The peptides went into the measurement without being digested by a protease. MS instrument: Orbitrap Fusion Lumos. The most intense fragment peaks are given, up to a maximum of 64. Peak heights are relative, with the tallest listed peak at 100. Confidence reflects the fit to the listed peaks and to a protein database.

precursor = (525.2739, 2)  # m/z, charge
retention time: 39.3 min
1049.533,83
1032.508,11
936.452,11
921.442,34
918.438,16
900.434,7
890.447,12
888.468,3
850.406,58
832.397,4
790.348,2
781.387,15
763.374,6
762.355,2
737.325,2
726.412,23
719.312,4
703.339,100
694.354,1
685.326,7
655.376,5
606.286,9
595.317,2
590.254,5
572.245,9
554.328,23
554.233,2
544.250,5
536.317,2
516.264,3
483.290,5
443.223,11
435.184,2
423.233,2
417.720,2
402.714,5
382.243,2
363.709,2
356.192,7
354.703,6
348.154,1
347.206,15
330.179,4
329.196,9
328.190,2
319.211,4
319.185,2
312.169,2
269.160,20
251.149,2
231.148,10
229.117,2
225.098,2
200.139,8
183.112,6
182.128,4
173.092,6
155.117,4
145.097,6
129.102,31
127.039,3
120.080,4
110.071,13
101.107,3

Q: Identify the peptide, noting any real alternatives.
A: {"KAFPYSSHL": "almost certain, 99%"}

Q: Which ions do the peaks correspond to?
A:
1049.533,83 precursor
1032.508,11 unknown
936.452,11 unknown
921.442,34 y8
918.438,16 b8
900.434,7 b8-H2O
890.447,12 a8
888.468,3 unknown
850.406,58 y7
832.397,4 y7-H2O
790.348,2 unknown
781.387,15 b7
763.374,6 b7-H2O
762.355,2 unknown
737.325,2 unknown
726.412,23 unknown
719.312,4 unknown
703.339,100 y6
694.354,1 b6
685.326,7 y6-H2O
655.376,5 unknown
606.286,9 y5
595.317,2 unknown
590.254,5 unknown
572.245,9 int(PYSSH)
554.328,23 unknown
554.233,2 unknown
544.250,5 unknown
536.317,2 unknown
516.264,3 precursor-H2O(2+)
483.290,5 unknown
443.223,11 y4
435.184,2 int(PYSS)
423.233,2 unknown
417.720,2 unknown
402.714,5 unknown
382.243,2 unknown
363.709,2 unknown
356.192,7 y3
354.703,6 unknown
348.154,1 int(PYS)
347.206,15 b3
330.179,4 b3-NH3
329.196,9 b3-H2O
328.190,2 unknown
319.211,4 a3
319.185,2 unknown
312.169,2 unknown
269.160,20 y2
251.149,2 y2-H2O
231.148,10 unknown
229.117,2 unknown
225.098,2 int(SH)
200.139,8 b2
183.112,6 b2-NH3
182.128,4 b2-H2O
173.092,6 unknown
155.117,4 unknown
145.097,6 unknown
129.102,31 unknown
127.039,3 unknown
120.080,4 immonium F
110.071,13 immonium H
101.107,3 a1